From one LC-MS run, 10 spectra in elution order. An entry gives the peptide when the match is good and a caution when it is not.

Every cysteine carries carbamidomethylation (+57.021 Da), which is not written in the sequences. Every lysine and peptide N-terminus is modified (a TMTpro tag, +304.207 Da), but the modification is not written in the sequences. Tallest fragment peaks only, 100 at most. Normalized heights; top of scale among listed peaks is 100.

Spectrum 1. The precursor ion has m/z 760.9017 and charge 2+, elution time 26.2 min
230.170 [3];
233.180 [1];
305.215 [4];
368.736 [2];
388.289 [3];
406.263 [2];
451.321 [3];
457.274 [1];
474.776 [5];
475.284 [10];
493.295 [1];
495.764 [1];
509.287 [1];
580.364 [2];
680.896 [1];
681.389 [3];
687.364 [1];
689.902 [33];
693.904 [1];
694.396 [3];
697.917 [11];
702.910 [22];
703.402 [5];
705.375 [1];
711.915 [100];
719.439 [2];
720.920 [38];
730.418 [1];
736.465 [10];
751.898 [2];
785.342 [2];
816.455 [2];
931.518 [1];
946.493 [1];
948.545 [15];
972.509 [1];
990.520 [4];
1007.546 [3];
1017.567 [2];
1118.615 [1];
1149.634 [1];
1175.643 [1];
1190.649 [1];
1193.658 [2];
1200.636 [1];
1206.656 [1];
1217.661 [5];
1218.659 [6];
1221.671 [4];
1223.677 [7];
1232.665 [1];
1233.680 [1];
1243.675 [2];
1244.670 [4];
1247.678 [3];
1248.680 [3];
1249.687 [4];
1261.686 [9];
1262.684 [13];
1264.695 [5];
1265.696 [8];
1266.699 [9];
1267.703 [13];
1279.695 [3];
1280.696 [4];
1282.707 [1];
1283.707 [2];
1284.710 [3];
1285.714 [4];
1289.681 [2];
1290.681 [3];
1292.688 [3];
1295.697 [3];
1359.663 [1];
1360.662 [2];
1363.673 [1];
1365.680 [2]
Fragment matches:
451.321 y1 +K
580.364 y2 +E
736.465 y3 +R
948.545 y5 +PD
474.776 y5(2+)
406.263 b1 +T
785.342 b4 +S(+79.97)PD
719.439 y3-17
931.518 y5-17
1017.567 y6-98
509.287 y6-98(2+)
475.284 b2-98
687.364 b4-98
972.509 b6-98
711.915 parent-98(2+)
751.898 parent-18(2+)
305.215 intact tag
Putative peptide: TS(+79.97)PDREK
Estimated confidence: secure
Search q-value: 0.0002

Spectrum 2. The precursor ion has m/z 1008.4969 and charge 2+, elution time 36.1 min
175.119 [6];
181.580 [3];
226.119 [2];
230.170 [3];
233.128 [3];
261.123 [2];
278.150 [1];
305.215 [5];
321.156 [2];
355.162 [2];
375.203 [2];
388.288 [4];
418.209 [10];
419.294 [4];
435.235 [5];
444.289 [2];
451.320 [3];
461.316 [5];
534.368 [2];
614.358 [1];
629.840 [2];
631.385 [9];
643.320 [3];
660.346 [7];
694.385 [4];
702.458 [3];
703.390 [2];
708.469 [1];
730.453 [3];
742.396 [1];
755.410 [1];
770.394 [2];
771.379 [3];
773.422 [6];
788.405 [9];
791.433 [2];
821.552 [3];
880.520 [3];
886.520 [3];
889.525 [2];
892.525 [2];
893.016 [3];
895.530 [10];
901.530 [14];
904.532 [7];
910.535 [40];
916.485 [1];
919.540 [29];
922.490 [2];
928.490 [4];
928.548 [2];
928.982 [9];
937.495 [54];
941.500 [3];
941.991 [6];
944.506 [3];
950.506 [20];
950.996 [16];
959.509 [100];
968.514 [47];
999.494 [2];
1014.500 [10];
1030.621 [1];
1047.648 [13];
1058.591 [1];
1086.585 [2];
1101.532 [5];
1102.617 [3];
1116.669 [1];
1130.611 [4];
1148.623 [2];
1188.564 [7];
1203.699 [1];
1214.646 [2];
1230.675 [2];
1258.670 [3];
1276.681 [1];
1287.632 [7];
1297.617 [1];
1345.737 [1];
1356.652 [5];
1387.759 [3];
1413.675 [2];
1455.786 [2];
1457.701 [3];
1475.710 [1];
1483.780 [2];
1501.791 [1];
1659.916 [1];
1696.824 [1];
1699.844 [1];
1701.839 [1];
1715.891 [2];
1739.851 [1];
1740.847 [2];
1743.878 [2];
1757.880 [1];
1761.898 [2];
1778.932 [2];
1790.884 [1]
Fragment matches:
175.119 y1 +R
435.235 y3 +PY
660.346 y5 +PQ
788.405 y6 +Q
1014.500 y8 +PE
1101.532 y9 +S
1188.564 y10 +S
1287.632 y11 +V
461.316 b1 +R
1356.652 b9
321.156 y2-17
418.209 y3-17
643.320 y5-17
771.379 y6-17
1457.701 y13-98
631.385 b3-98
730.453 b4-98
1130.611 b8-98
1258.670 b9-98
629.840 b9-98(2+)
1483.780 b11-98
742.396 b11-98(2+)
534.368 a2
959.509 parent-98(2+)
999.494 parent-18(2+)
355.162 int PEQ
305.215 intact tag
Putative peptide: RTS(+79.97)VSSPEQPQPYR
Estimated confidence: favoured
Competing matches: RT(+79.97)SVSSPEQPQPYR (outside chance)
Localization is not certain.

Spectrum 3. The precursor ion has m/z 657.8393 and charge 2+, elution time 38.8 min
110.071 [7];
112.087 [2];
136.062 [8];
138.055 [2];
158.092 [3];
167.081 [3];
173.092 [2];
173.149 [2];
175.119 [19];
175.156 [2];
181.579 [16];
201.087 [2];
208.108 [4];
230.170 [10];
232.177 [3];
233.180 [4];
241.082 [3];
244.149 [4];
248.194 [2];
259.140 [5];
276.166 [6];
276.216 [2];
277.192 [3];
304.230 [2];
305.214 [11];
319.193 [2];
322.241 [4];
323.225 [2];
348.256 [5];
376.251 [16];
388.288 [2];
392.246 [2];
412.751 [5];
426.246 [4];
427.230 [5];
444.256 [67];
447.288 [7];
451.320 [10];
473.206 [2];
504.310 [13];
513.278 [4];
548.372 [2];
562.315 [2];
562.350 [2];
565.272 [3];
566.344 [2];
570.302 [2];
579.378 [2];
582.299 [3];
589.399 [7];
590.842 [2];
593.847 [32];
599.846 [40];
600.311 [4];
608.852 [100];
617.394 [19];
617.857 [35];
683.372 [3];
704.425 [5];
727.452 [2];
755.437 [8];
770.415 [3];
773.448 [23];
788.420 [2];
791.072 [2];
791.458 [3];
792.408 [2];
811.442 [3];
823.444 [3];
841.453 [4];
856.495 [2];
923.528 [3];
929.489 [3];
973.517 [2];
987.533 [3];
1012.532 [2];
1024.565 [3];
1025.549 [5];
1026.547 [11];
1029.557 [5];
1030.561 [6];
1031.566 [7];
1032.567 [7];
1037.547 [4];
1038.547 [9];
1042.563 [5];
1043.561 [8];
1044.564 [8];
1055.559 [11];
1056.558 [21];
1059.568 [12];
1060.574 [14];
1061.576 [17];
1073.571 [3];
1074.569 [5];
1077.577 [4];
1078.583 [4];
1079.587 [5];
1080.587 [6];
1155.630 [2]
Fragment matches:
175.119 y1 +R
276.166 y2 +T
444.256 y4 +PA
376.251 b1 +A
447.288 b2 +A
504.310 b3 +G
617.394 b4 +I
704.425 b5 +S
158.092 y1-17
259.140 y2-17
426.246 y4-18
427.230 y4-17
513.278 y5-98
600.311 y6-98
770.415 y8-98
841.453 y9-98
773.448 b6-98
348.256 a1
589.399 a4
608.852 parent-98(2+)
112.087 imm R-17
305.214 intact tag
Putative peptide: AAGISS(+79.97)PATR
Estimated confidence: secure
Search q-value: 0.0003

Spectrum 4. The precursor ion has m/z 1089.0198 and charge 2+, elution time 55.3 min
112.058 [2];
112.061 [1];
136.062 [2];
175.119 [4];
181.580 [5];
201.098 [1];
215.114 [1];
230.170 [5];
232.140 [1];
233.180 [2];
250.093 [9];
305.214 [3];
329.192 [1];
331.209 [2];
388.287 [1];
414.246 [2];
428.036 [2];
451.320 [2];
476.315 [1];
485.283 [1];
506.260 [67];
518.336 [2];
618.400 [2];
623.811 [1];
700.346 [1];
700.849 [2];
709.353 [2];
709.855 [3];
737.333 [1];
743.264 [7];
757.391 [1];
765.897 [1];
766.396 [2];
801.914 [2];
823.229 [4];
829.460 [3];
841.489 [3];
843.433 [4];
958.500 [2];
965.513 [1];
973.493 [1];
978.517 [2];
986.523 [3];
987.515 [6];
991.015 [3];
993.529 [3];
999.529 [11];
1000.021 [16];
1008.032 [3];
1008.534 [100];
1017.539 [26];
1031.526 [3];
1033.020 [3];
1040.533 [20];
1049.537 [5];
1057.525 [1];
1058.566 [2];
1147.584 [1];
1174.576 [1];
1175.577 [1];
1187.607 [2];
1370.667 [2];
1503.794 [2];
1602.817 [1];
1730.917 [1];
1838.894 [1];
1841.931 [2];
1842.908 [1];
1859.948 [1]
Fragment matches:
175.119 y1 +R
232.140 y2 +G
331.209 y3 +V
518.336 b2 +GR
215.114 y2-17
414.246 y4-64
485.283 y5-64
841.489 y9-64
829.460 b6-98
958.500 b7-98
1174.576 b9-98
709.353 b12-98(2+)
765.897 b13-98(2+)
618.400 a3
305.214 intact tag
709.855 b12-98(2+) 13C
766.396 b13-98(2+) 13C
1175.577 b9-98 13C
Putative peptide: GRQGGS(+79.97)ESEAATLAM(+15.99)VGR
Estimated confidence: favoured
Competing matches: GRQGGSES(+79.97)EAATLAM(+15.99)VGR (outside chance); GRQGGSESEAAT(+79.97)LAM(+15.99)VGR (outside chance)
Localization is not certain.

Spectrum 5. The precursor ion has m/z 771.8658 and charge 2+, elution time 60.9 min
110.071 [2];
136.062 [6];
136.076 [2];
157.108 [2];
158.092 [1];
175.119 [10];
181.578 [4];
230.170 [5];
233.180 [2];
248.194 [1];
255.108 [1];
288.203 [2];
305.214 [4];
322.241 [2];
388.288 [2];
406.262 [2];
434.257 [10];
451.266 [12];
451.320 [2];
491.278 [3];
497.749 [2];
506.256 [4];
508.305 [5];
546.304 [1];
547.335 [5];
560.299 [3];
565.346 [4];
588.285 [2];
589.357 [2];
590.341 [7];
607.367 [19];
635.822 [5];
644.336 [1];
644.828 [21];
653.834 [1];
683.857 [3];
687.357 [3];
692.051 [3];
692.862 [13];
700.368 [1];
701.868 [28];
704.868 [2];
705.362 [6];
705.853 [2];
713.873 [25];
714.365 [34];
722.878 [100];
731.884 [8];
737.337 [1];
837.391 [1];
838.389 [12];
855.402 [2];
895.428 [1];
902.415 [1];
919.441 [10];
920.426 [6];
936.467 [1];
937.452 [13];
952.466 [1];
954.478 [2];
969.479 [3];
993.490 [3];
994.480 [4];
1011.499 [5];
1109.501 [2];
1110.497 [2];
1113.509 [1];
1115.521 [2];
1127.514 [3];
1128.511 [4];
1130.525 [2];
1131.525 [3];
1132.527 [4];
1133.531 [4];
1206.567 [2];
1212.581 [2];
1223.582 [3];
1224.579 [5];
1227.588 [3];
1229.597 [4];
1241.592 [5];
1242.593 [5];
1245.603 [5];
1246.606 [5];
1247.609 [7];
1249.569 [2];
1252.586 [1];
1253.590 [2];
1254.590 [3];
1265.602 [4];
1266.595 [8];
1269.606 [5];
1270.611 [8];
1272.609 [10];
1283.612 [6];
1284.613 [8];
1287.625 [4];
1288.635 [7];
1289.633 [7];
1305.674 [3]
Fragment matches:
175.119 y1 +R
288.203 y2 +L
451.266 y3 +Y
607.367 y4 +R
434.257 b1 +E
491.278 b2 +G
157.108 y1-18
158.092 y1-17
589.357 y4-18
590.341 y4-17
705.362 y5-17
954.478 y7-98
1011.499 y8-98
506.256 y8-98(2+)
560.299 b3-98
838.389 b5-98
497.749 b6-98(2+)
635.822 b8-98(2+)
406.262 a1
722.878 parent-98(2+)
136.076 imm Y
305.214 intact tag
Putative peptide: EGS(+79.97)YDRYLR
Estimated confidence: secure

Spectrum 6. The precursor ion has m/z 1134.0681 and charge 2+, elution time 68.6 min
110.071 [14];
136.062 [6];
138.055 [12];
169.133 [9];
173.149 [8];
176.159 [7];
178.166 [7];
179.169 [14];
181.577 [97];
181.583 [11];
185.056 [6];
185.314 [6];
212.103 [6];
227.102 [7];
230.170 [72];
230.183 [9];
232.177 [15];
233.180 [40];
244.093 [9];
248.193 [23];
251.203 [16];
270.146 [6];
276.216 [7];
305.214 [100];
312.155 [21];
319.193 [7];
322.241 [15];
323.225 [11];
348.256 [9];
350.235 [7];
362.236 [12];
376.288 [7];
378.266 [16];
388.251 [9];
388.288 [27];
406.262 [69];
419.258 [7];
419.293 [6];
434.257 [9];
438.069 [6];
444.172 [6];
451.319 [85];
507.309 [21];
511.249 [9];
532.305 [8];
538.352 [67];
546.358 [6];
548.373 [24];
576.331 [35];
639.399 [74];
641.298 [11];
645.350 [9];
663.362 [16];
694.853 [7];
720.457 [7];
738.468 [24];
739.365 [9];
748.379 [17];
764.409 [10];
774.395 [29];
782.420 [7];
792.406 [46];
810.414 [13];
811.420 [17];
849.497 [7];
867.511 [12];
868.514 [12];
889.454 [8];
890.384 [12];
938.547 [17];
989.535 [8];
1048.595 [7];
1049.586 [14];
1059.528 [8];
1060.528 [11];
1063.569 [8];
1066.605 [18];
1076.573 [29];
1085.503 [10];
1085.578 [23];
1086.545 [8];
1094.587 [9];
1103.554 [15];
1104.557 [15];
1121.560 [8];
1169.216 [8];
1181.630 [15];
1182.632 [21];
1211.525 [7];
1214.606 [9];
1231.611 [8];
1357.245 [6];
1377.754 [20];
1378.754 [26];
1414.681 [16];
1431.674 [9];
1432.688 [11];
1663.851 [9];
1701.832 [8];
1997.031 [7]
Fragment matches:
451.319 y1 +K
538.352 y2 +S
639.399 y3 +T
738.468 y4 +V
867.511 y5 +E
938.547 y6 +A
1066.605 y7 +Q
1181.630 y8 +D
1377.754 y10 +PV
406.262 b1 +T
507.309 b2 +T
890.384 b5 +S(+79.97)SE
720.457 y4-18
849.497 y5-18
1048.595 y7-18
1049.586 y7-17
576.331 b3-98
663.362 b4-98
792.406 b5-98
889.454 b6-98
1103.554 b8-98
1231.611 b9-98
378.266 a1
312.155 int PVD
444.172 int DQAE
511.249 int PVDQA
305.214 intact tag
868.514 y5 13C
1104.557 b8-98 13C
1182.632 y8 13C
1378.754 y10 13C
Putative peptide: TTS(+79.97)SEPVDQAEVTSK
Estimated confidence: uncertain
Competing matches: TTSS(+79.97)EPVDQAEVTSK (uncertain)
Localization is not certain.

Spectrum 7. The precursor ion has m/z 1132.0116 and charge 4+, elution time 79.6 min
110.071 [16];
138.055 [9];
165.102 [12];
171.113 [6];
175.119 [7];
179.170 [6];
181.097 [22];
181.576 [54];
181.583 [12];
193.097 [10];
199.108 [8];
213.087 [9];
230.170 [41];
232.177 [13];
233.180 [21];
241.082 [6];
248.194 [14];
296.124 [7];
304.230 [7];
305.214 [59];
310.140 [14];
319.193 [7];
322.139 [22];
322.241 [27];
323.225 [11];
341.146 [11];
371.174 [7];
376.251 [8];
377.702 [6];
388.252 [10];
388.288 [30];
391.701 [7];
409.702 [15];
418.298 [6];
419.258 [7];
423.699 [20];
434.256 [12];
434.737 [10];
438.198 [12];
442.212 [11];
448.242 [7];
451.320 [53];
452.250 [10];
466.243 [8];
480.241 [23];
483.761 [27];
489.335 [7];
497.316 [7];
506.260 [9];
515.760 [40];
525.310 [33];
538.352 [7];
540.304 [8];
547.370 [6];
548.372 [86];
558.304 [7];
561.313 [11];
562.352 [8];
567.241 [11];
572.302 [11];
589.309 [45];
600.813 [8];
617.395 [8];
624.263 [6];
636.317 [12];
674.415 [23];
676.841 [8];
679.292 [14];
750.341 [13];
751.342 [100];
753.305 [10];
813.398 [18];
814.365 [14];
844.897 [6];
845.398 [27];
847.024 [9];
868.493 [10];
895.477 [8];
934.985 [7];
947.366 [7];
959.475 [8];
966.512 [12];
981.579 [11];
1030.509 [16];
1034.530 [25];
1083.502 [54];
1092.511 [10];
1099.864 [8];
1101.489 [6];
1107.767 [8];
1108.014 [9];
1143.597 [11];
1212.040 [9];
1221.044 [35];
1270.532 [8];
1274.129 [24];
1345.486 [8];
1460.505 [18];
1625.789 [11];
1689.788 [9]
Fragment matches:
451.320 y1 +K
548.372 y2 +P
847.024 y20(3+)
452.250 b1 +M(+15.99)
589.309 b2 +H
423.699 b4(2+) +PC
959.475 b5 +L
480.241 b5(2+)
1030.509 b6 +A
515.760 b6(2+)
1143.597 b7 +L
572.302 b7(2+)
600.813 b8(2+) +G
1689.788 b13
845.398 b13(2+)
617.395 y3-98
674.415 y4-98
868.493 y6-98
981.579 y7-98
844.897 y13-98(2+)
1221.044 y20-98(2+)
525.310 b2-64
895.477 b5-64
966.512 b6-64
1625.789 b13-64
561.313 a2
310.140 int PPD
341.146 int PDQ
371.174 int PCL
438.198 int PPDQ
442.212 int PCLA
567.241 int PPDQE
624.263 int PPDQEG
110.071 imm H
305.214 intact tag
Putative peptide: M(+15.99)HPCLALGSTEGDPTVPPDQEGETSCEDDLGHGS(+79.97)PK
Estimated confidence: probable

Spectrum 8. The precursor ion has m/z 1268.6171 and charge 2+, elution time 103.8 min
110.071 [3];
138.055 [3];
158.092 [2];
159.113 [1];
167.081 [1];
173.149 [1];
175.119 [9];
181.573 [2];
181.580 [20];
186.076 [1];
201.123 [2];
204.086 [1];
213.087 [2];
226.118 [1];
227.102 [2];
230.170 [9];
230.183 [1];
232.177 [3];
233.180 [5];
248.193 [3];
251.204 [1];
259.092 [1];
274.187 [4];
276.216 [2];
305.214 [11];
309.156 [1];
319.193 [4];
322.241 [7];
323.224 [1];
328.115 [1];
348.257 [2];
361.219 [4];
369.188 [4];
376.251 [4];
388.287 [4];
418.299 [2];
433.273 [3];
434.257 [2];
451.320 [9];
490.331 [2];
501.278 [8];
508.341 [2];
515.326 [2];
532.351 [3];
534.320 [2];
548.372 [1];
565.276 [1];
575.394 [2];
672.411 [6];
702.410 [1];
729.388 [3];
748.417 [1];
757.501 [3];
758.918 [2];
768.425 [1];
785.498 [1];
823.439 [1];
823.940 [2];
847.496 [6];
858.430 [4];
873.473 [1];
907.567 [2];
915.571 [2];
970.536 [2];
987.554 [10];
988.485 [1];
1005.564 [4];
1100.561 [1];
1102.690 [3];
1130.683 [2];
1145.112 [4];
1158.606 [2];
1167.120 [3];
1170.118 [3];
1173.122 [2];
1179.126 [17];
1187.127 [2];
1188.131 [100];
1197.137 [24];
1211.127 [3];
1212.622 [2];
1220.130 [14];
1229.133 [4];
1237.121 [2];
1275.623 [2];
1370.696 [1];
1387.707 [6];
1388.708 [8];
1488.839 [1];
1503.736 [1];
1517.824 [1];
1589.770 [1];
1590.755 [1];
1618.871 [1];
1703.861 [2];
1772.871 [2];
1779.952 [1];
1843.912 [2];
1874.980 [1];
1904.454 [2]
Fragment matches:
175.119 y1 +R
274.187 y2 +V
361.219 y3 +S
565.276 y5 +GM(+15.99)
376.251 b1 +A
532.351 b2 +R
158.092 y1-17
501.278 y5-64
729.388 y7-64
858.430 y8-64
1100.561 y10-64
1387.707 y13-64
1589.770 y15-64
515.326 b2-17
672.411 b4-98
785.498 b5-98
987.554 b7-98
758.918 b12-98(2+)
823.439 b13-98(2+)
348.257 a1
575.394 a3
305.214 intact tag
823.940 b13-98(2+) 13C
1388.708 y13-64 13C
Putative peptide: ARAS(+79.97)LSDLSSLEEVEGM(+15.99)SVR
Estimated confidence: uncertain
Competing matches: ARASLSDLS(+79.97)SLEEVEGM(+15.99)SVR (outside chance); ARASLSDLSS(+79.97)LEEVEGM(+15.99)SVR (outside chance); ARASLS(+79.97)DLSSLEEVEGM(+15.99)SVR (outside chance)
Localization is not certain.

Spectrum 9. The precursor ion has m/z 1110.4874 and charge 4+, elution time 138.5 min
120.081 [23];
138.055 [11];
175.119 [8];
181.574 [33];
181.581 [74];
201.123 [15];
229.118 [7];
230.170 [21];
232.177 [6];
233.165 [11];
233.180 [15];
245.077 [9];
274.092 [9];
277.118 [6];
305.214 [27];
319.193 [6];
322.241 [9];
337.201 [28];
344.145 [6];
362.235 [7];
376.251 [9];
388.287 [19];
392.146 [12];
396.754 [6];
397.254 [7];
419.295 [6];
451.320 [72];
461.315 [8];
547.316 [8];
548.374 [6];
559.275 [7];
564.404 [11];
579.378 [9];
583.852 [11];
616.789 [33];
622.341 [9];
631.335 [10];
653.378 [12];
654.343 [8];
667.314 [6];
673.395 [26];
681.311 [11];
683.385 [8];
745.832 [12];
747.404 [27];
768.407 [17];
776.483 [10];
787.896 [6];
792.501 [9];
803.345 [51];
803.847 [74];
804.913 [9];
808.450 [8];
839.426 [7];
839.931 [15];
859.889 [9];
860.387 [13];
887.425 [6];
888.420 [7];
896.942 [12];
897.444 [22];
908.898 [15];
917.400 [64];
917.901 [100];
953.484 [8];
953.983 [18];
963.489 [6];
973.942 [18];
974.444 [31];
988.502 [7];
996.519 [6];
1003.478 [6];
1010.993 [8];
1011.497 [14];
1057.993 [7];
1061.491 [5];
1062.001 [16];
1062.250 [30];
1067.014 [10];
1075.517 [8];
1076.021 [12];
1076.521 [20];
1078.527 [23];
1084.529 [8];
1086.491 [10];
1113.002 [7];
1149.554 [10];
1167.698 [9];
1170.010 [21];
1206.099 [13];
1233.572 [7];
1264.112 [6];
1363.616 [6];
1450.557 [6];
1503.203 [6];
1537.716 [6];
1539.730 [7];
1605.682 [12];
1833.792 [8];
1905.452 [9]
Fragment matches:
451.320 y1 +K
579.378 y2 +Q
792.501 y4 +GR
396.754 y4(2+)
583.852 y8(2+)
461.315 b1 +R
673.395 b3 +PD
337.201 b3(2+)
988.502 b6 +GEE
559.275 b7(2+) +E
616.789 b8(2+) +D
681.311 b9(2+) +E
745.832 b10(2+) +E
1605.682 b11 +D
803.345 b11(2+)
859.889 b12(2+) +I
1833.792 b13 +D
917.400 b13(2+)
973.942 b14(2+) +L
747.404 y11-98(2+)
804.913 y12-98(2+)
888.420 y13-98(2+)
344.145 int DID
392.146 int FED
120.081 imm F
305.214 intact tag
803.847 b11(2+) 13C
860.387 b12(2+) 13C
917.901 b13(2+) 13C
974.444 b14(2+) 13C
Putative peptide: RPDGEEEDEEDIDLFEDIDS(+79.97)DES(+79.97)EGGLFGRQK
Estimated confidence: secure
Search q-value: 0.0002

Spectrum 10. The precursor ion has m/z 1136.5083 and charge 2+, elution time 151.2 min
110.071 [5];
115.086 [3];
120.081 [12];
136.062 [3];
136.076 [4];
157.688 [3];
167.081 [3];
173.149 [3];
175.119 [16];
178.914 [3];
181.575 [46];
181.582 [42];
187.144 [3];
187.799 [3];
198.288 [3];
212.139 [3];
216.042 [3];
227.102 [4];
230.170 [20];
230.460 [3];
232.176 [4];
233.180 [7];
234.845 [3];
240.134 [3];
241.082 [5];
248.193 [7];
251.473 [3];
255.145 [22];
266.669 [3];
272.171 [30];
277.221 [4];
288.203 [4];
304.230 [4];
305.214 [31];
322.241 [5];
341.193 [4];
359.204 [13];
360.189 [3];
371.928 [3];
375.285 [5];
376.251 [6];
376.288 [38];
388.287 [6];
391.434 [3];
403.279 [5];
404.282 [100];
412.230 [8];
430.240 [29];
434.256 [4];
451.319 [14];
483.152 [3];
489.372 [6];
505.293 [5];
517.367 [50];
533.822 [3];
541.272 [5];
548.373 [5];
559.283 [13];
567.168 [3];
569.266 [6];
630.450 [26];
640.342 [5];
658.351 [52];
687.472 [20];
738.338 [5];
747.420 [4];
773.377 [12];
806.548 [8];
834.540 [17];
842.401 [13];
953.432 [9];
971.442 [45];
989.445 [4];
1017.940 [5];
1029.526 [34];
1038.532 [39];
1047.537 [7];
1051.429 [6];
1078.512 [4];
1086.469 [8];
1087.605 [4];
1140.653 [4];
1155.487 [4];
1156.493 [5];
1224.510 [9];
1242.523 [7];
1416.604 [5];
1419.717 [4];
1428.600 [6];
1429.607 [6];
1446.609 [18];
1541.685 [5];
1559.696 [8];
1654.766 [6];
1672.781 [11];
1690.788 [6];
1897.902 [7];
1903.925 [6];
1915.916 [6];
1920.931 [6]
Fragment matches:
175.119 y1 +R
272.171 y2 +P
359.204 y3 +S
430.240 y4 +A
559.283 y5 +E
658.351 y6 +V
773.377 y7 +D
404.282 b1 +V
517.367 b2 +L
630.450 b3 +L
687.472 b4 +G
834.540 b5 +F
255.145 y2-17
341.193 y3-18
412.230 y4-18
541.272 y5-18
640.342 y6-18
842.401 y8-98
971.442 y9-98
1086.469 y10-98
376.288 a1
489.372 a2
806.548 a5
120.081 imm F
305.214 intact tag
Putative peptide: VLLGFS(+79.97)SDES(+79.97)DVEASPR
Estimated confidence: uncertain
Competing matches: VLLGFSS(+79.97)DES(+79.97)DVEASPR (uncertain)
Localization is not certain.

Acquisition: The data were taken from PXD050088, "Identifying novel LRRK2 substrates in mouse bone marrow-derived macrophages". The biological material was derived from Mus musculus. Conditions of this sample: material: bone marrow-derived macrophages. The sample was digested using trypsin. Acquisition: HCD on Orbitrap Eclipse.